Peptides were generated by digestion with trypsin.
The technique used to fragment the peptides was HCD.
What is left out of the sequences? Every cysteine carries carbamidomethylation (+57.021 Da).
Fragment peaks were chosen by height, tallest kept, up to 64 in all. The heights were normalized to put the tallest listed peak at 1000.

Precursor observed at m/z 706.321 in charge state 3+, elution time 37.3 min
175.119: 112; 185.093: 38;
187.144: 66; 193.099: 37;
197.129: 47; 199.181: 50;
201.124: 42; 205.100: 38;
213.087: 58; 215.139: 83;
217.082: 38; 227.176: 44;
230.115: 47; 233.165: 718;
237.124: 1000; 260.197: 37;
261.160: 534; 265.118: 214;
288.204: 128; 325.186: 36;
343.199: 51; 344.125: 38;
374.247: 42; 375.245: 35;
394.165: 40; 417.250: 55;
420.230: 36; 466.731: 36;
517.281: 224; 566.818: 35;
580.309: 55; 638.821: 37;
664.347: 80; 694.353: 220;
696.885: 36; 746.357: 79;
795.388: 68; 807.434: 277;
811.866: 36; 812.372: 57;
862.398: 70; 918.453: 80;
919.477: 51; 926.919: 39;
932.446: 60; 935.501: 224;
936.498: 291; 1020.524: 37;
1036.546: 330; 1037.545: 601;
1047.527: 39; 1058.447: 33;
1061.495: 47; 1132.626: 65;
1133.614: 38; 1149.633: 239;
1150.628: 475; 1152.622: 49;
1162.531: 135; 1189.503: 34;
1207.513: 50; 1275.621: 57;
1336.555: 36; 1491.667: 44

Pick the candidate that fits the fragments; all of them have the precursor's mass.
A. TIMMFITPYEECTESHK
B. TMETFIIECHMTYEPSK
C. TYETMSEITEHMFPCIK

The answer is C.

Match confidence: almost certain, 99%
Fragment assignments:
- a_2, 237.124
- y_2, 260.197
- b_2, 265.118
- b_3, 394.165
- y_3, 420.230
- y_7^2+, 466.731
- y_4, 517.281
- y_5, 664.347
- y_12^2+, 746.357
- y_6, 795.388
- y_13^2+, 811.866
- y_13^2+ 13C, 812.372
- y_14^2+, 862.398
- y_15^2+, 926.919
- y_7, 932.446
- y_8, 1061.495
- y_9, 1162.531
- y_10, 1275.621
Looks chimeric with: FLLTQINYELR, 2+, precursor 705.40. Ions: y_1 175.119, b_2 261.160, y_2 288.204, y_4 580.309, y_5 694.353, y_6 807.434, y_7 935.501, y_8 1036.546, y_9 1149.633